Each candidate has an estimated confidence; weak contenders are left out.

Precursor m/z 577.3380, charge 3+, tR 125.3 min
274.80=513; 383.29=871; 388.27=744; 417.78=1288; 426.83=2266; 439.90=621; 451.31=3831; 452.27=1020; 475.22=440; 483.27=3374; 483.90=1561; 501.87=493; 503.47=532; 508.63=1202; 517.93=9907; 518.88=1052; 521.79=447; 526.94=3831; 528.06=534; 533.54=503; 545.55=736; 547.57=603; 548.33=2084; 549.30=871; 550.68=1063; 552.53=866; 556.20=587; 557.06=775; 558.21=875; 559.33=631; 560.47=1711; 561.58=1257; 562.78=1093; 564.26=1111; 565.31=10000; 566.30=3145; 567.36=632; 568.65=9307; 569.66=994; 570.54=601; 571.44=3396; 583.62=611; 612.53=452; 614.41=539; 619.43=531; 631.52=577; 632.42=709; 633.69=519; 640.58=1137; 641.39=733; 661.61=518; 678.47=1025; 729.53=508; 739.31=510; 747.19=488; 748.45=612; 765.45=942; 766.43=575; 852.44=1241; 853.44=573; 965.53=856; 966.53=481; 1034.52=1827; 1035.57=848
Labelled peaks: y1 +K[TMTpro] = 451.31, y3 +LN = 678.47, y4 +S = 765.45, y4²⁺ = 383.29, y5²⁺ +I = 439.90, b4 = 739.31, b5 +I = 852.44, b5²⁺ = 426.83, b6 +I = 965.53, b6²⁺ = 483.27, b7²⁺ +S = 526.94, b9²⁺ +LN = 640.58, y2-NH3 = 548.33, y4-NH3 = 748.45, b5-H2O²⁺ = 417.78, b7-H2O = 1034.52, b7-H2O²⁺ = 517.93, y2 or b2 = 565.31, parent-H2O³⁺ = 571.44, y1 13C = 452.27, y2-NH3 13C = 549.30, y4 13C = 766.43, b5 13C = 853.44, b6 13C = 966.53, b7-H2O 13C = 1035.57
Proposed sequence: [TMTpro]-EMSSIISLNK[TMTpro], 99%
Mods: a TMTpro tag on the N-terminus and a TMTpro tag on K10
Chemical formula: C63[13C]14H134N14[15N]4O23S
Monoisotopic mass: 1728.9941 Da
Precursor error: -1.1 ppm
Bonds covered: 5 of 9
Protein match: Centromere protein F (CENPF, P49454)
Observed mass: 1728.992 Da
Order not fixed by the main ion series: E1-S4, L8-N9

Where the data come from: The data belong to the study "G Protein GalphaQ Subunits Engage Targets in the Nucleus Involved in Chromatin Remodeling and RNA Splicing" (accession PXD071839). Organism(s): Homo sapiens. The sample: strain: HEK293A; material: cells; extract: streptavidin pulldown of biotinylated proteins; multiplexed conditions: Galphaq(Q209L)-TurboID, Galphaq(wild type)-TurboID, TurboID-CaaX control. The peptides come from proteins digested with trypsin. The spectra come from Orbitrap Fusion, and fragmentation was by CID. Fragment masses are of low resolution, good to about 0.5 m/z.